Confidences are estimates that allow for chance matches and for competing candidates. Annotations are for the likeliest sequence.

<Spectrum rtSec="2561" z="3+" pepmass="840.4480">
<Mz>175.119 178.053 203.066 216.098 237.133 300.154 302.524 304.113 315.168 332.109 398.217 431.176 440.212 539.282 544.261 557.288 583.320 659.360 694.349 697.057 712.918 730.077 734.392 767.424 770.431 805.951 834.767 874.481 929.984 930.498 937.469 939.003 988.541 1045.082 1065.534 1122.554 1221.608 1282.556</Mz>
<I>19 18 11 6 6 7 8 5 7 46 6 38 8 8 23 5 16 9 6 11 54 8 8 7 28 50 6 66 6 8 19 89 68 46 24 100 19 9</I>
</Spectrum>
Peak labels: 175.119 y1 +R | 712.918 y13²⁺ | 770.431 y14²⁺ +D | 805.951 y15²⁺ +A | 874.481 y16²⁺ +H | 939.003 y17²⁺ +E | 988.541 y18²⁺ +V | 1045.082 y19²⁺ +L | 730.077 y20³⁺ +V | 203.066 b2 +SD | 332.109 b3 +E | 431.176 b4 +V | 544.261 b5 +L | 930.498 y17-NH3²⁺ | 304.113 a3 | 834.767 prec-NH3³⁺
Leading candidate: SDEVLVEHADGVTVITINRPQAR
Probability: 90%
Competing matches: -
Modified residues: none
Formula: C107H179N33O37
Precursor error: +3.3 ppm
Share of listed intensity explained: 64%
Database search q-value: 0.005
Measured neutral mass: 2518.322 Da
Residues the ladder does not order: S1-D2, G11-A22

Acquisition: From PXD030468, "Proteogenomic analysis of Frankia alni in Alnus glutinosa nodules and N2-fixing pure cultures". The analysed material came from Frankia alni. Proteogenomic comparison of the nitrogen-fixing actinobacterium Frankia alni in symbiosis (Alnus glutinosa root nodules, 21 days after inoculation) with nitrogen-replete pure cultures grown on propionate and ammonium. Proteins were quantified by spectral counting to find those more or less abundant in nodules. Protease for the digest: trypsin. The peptides were measured on Q Exactive HF.